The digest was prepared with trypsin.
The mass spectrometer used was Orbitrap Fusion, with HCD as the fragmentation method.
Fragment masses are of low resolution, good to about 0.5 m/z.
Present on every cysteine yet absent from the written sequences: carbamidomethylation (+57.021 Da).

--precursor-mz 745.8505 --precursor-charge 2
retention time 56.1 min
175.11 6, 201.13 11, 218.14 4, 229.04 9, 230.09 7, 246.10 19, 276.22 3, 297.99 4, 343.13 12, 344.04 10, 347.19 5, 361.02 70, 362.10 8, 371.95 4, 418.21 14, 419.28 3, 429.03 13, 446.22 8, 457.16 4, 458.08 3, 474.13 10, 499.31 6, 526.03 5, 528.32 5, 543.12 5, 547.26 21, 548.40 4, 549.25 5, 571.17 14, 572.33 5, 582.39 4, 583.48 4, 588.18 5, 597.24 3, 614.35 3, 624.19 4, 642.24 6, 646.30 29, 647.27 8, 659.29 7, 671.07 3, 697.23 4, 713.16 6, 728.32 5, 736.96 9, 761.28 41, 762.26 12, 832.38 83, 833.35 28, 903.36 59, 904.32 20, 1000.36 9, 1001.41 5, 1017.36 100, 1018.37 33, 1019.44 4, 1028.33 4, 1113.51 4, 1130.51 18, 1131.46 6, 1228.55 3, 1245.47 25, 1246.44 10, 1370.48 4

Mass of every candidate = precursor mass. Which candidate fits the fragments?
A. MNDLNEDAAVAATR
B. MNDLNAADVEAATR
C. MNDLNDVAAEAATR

MNDLNAADVEAATR, choice B.

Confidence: firm
Assignments: {"175.11": "y1 +R", "276.22": "y2 +T", "347.19": "y3 +A", "418.21": "y4 +A", "547.26": "y5 +E", "646.30": "y6 +V", "761.28": "y7 +D", "832.38": "y8 +A", "903.36": "y9 +A", "1017.36": "y10 +N", "1130.51": "y11 +L", "1245.47": "y12 +D", "246.10": "b2 +MN", "361.02": "b3 +D", "474.13": "b4 +L", "588.18": "b5 +N", "659.29": "b6 +A", "1000.36": "y10-NH3", "1113.51": "y11-NH3", "1228.55": "y12-NH3", "229.04": "b2-NH3", "343.13": "b3-H2O", "457.16": "b4-NH3", "571.17": "b5-NH3", "642.24": "b6-NH3", "713.16": "b7-NH3", "218.14": "a2", "446.22": "a4", "736.96": "precursor-H2O 2+", "362.10": "b3 M+1", "419.28": "y4 M+1", "548.40": "y5 M+1", "572.33": "b5-NH3 M+1", "647.27": "y6 M+1", "762.26": "y7 M+1", "833.35": "y8 M+1", "904.32": "y9 M+1", "1001.41": "y10-NH3 M+1", "1018.37": "y10 M+1", "1131.46": "y11 M+1", "1246.44": "y12 M+1"}